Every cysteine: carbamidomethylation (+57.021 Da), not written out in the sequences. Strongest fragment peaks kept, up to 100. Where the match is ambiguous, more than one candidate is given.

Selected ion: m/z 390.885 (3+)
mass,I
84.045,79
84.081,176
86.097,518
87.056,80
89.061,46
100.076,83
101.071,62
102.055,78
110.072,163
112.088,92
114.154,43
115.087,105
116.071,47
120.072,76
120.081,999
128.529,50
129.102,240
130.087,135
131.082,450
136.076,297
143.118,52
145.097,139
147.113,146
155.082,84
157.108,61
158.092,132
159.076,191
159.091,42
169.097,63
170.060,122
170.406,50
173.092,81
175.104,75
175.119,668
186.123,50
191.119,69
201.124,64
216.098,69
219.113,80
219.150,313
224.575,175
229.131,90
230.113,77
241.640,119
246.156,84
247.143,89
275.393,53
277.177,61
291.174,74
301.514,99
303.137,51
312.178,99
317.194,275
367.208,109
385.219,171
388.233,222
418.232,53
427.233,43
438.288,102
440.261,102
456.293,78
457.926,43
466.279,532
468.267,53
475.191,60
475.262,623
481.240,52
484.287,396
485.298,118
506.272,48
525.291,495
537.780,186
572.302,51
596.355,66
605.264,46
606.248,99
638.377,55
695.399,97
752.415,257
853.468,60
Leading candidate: VFATGGLGGVHR
Confidence in the match: 0.99
Formula: C52H83N17O14
Organism: Streptomyces peucetius
Assignments: 86.097 [imm L/I], 110.072 [imm H], 112.088 [imm R-NH3], 120.081 [imm F], 157.108 [y1-H2O], 158.092 [y1-NH3], 175.119 [y1], 216.098 [int TGG], 219.150 [a2], 229.131 [b2-H2O], 230.113 [int ATG], 247.143 [b2], 312.178 [y2], 418.232 [y9-H2O++], 427.233 [y9++], 468.267 [y4], 525.291 [y5], 638.377 [y6], 695.399 [y7], 752.415 [y8], 853.468 [y9]

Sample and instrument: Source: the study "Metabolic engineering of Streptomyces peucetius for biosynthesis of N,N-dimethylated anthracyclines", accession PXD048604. Species of origin: Streptomyces peucetius subsp. caesius. Digestion: trypsin. The measurements used Q Exactive HF as the mass spectrometer and HCD for fragmentation.